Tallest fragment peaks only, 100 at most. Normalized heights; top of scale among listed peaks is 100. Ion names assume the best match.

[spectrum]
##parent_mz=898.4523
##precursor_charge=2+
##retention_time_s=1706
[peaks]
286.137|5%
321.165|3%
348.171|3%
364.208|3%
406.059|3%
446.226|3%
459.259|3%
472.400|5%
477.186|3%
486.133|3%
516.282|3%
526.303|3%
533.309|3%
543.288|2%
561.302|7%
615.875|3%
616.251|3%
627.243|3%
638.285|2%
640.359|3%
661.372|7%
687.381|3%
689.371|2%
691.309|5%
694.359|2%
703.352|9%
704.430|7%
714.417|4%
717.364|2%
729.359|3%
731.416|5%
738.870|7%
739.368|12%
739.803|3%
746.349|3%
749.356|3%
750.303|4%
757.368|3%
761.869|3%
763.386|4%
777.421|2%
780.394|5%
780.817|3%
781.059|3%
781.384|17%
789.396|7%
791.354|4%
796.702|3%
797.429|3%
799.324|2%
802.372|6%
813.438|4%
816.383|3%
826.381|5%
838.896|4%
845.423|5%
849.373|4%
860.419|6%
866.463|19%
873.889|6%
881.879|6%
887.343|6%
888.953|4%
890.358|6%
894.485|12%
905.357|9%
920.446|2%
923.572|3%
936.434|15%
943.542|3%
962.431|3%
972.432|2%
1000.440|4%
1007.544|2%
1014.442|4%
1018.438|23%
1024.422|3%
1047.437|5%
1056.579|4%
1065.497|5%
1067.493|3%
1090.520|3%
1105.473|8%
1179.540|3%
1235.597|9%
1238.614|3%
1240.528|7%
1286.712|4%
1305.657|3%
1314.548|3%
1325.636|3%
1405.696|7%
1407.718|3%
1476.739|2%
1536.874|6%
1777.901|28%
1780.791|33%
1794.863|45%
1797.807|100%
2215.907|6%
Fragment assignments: 936.434 (y8) | 1065.497 (y9 +E) | 1235.597 (y11 +GL) | 1405.696 (y13 +GL) | 703.352 (y13^2) | 1476.739 (y14 +A) | 738.870 (y14^2) | 789.396 (y15^2 +T) | 561.302 (b6) | 731.416 (b8 +GL) | 1305.657 (b13) | 791.354 (y7-NH3) | 694.359 (y13-H2O^2) | 780.394 (y15-H2O^2) | 543.288 (b6-H2O) | 533.309 (a6)
Best hit: AFTAGLGLEQM[+15.9949]GIQTDK
Match confidence: 0.90
Elemental formula: C77H126N20O27S | Theoretical neutral mass: 1794.8822 Da | Intensity explained: 14% | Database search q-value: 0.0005 | Measured neutral mass: 1794.890 Da

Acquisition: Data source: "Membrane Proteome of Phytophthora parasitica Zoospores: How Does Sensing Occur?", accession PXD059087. Sample species: Phytophthora nicotianae. Recorded for this sample: material: zoospore flagella membrane fraction; time: zoospore stage; medium: V8 liquid medium, then 2% water agar for 7 days, zoospores released in water; extract: membrane-enriched (Mem-PER), SDS-PAGE gel band in-gel tryptic digest. Protein cleavage by trypsin. Spectrometer: timsTOF Pro.